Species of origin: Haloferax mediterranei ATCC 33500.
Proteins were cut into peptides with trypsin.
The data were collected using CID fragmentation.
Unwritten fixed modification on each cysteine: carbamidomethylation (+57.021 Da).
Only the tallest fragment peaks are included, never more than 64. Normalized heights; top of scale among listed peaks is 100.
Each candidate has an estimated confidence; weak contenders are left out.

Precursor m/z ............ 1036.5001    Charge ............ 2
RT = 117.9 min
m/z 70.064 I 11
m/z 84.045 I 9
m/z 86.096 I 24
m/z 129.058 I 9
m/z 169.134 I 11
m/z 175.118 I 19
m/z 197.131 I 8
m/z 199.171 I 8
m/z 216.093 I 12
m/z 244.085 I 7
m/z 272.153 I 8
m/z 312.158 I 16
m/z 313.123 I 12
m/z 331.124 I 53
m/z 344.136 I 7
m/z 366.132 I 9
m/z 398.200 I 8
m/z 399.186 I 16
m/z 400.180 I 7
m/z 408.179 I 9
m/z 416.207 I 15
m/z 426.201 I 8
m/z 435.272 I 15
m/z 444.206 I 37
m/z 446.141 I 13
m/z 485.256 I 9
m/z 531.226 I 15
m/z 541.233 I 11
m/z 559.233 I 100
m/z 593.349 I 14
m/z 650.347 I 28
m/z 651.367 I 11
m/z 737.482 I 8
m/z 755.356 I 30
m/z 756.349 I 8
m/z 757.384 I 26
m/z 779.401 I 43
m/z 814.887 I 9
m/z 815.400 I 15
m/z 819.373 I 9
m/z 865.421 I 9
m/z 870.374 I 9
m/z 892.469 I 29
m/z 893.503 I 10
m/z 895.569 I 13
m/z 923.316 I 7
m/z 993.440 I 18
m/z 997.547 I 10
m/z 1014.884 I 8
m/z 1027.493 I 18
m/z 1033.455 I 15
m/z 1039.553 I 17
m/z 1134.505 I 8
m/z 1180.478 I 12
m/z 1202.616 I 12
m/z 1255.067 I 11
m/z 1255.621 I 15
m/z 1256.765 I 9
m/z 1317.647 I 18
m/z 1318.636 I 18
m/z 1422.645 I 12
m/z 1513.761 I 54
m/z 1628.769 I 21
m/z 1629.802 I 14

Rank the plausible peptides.
SGADLDPVDYFIEGGTLFR [secure]

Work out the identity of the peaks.
  70.06 imm(P)
  84.05 imm(E-H2O)
  86.10 imm(L/I)
  175.12 y1
  331.12 b4
  426.20 b5-H2O
  435.27 y3
  444.21 b5
  541.23 b6-H2O
  559.23 b6
  593.35 y5
  755.36 b8
  757.38 y13^2
  779.40 y7
  814.89 y14^2
  870.37 b9
  1027.49 precursor-H2O^2
  1033.46 b10
  1039.55 y9
  1202.62 y10
  1317.65 y11
  1422.65 b13
  1513.76 y13
  1628.77 y14

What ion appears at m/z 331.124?
The ion b4 accounts for m/z 331.124: the first 4 residues (SGAD), charge 1+.

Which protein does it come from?
A-type ATP synthase subunit C (atpC, I3R1C9), residues 224 to 242.